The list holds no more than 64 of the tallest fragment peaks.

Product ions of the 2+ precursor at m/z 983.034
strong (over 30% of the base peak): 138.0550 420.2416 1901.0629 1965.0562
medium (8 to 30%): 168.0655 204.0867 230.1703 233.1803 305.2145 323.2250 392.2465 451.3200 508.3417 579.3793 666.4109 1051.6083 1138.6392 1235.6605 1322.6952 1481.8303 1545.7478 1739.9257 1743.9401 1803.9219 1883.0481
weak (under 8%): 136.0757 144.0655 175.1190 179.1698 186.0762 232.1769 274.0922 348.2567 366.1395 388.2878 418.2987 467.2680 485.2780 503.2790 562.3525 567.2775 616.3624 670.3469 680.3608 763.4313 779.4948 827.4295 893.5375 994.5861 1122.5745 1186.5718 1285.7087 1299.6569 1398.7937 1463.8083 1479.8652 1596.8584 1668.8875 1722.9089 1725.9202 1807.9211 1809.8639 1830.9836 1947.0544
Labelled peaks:
- 420.2416: b1
- 1965.0562: parent
- 666.4109: y4
- 508.3417: y2
- 1481.8303: y12-CH4SO
- 451.3200: y1
- 579.3793: y3
- 305.2145: whole tag
- 1138.6392: y9
- 1322.6952: b10-CH4SO
- 1051.6083: y8
- 392.2465: a1
- 1235.6605: b9-CH4SO
- 893.5375: y6
- 779.4948: y5
- 1285.7087: y10
- 763.4313: b4-CH4SO
- 1122.5745: b8-CH4SO
- 616.3624: b3-CH4SO
- 503.2790: b2-CH4SO
- 567.2775: b2
- 827.4295: b4
- 1186.5718: b8
- 1398.7937: y11
- 994.5861: y7
- 1299.6569: b9
- 680.3608: b3
- 562.3525: y3-NH3
First choice: [TMTpro]-N[Deamidated]M[Oxidation]LFSGTNISAGK[TMTpro] - very high
Modified residues: a TMTpro tag on the N-terminus, deamidation on N1, oxidation on M2 and a TMTpro tag on K13; Molecular formula: C73[13C]14H143N17[15N]4O27S; Monoisotopic mass: 1964.0534 Da; Bonds covered: 12 of 12; Species: Python bivittatus; Order taken from the database: none

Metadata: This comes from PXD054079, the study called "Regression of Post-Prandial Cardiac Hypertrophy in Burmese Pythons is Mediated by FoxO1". Sampled organism(s): Python bivittatus. Conditions of this sample: material: heart ventricle tissue; mixed: pooled feeding timepoints (TMT multiplex). Cleaved with trypsin. Acquisition instrument: Q Exactive HF-X. Note that fragments of known charge are reported as if singly charged.